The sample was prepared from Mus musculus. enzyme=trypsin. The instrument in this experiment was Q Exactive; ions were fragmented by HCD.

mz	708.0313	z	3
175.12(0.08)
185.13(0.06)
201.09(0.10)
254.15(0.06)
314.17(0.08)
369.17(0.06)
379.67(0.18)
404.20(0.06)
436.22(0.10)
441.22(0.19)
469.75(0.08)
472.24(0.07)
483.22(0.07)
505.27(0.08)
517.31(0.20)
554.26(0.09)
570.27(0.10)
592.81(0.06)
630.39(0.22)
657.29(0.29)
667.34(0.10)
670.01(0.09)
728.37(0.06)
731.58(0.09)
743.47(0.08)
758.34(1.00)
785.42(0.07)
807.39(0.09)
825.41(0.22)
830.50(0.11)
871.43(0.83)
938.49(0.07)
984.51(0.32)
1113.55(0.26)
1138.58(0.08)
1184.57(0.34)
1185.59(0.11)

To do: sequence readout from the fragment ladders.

The precursor is at m/z 708.0313, its charge is 3+, and its neutral mass is 2121.072 Da.

y-ion series, C-terminus onward, starting at 19.018 (water plus a proton):
y1 175.12: +156.10 = R
y3 441.22: +266.10 = tentatively E + H, order unknown
y4 570.27: +129.05 = E
y5 657.29: +87.02 = S
y6 758.34: +101.05 = T
y7 871.43: +113.09 = L/I
y8 984.51: +113.08 = L/I
y9 1113.55: +129.04 = E
Remainder from the last y ion to MH+: 1008.53 = a stretch of undetermined residues

b series | from N-terminus | start H+ (1.007):
b(n) 483.22: +482.21 = a stretch of undetermined residues
b(n) 554.26: +71.04 = A
b(n) 667.34: +113.08 = L/I
b(n) 825.41: +158.07 = tentatively A + S, or G + T, order unknown
b(n) 938.49: +113.08 = L/I
b(n) 1138.58: +200.09 = tentatively A + E, order unknown

Given the precursor mass, the b ion at 938.49 and the y ion at 1113.55 break bonds that are 71.05 apart: A

Combined: [gap 482.21]AL[gap 158.07]LAELLTSE[gap 266.10]R. These steps give only the mass of each gap. L = Leu or Ile.

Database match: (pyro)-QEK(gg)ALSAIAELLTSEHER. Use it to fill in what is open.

The gap of 482.21 is (pyro)-QEK(gg), calculated 482.213.
The gap of 158.07 is SA, calculated 158.069.
The gap of 266.10 is HE, calculated 266.102.
The whole peptide comes to 2121.070 Da, against 2121.072 measured.

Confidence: 99%
Identified fragments: y6 = 758.34; y7 = 871.43; y8 = 984.51; y5 = 657.29; y9 = 1113.55; b7 = 825.41; y3 = 441.22; y6++ = 379.67; y4 = 570.27; y7++ = 436.22; int AE = 201.09; b5 = 667.34; b4 = 554.26; b7-H2O = 807.39; int IAE = 314.17; b8++ = 469.75; b9++ = 505.27; y1 = 175.12; b10 = 1138.58; b8 = 938.49; b3 = 483.22; y13++ = 728.37; b6-NH3++ = 369.17; b7-H2O++ = 404.20; int AL = 185.13